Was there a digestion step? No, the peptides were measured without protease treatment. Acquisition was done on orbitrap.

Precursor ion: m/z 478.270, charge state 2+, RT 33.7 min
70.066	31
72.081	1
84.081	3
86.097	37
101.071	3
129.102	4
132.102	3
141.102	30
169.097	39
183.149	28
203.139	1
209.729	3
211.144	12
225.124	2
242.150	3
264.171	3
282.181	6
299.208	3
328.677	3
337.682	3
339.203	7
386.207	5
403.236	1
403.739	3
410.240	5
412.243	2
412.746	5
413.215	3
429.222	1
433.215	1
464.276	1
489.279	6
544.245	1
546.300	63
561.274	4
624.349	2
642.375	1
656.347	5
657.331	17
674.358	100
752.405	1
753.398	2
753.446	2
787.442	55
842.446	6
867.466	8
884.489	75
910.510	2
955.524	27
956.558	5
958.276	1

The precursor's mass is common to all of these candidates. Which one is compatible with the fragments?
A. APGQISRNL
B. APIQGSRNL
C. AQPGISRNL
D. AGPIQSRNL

Answer: B
Matching b and y ions: 5 for A, 10 for B, 3 for C and 4 for D.

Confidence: 0.99
Peaks accounted for: {"132.102": "y_1", "489.279": "y_4", "546.300": "y_5", "674.358": "y_6", "337.682": "y_6^2+", "787.442": "y_7", "884.489": "y_8", "169.097": "b_2", "282.181": "b_3", "410.240": "b_4", "656.347": "y_6-H2O", "657.331": "y_6-NH3", "328.677": "y_6-H2O^2+", "867.466": "y_8-NH3", "264.171": "b_3-H2O", "141.102": "a_2", "183.149": "int(PI-CO)", "211.144": "int(PI)", "242.150": "int(IQ)", "339.203": "int(PIQ)", "429.222": "int(QGSR)", "70.066": "imm P", "86.097": "imm L/I", "101.071": "imm Q"}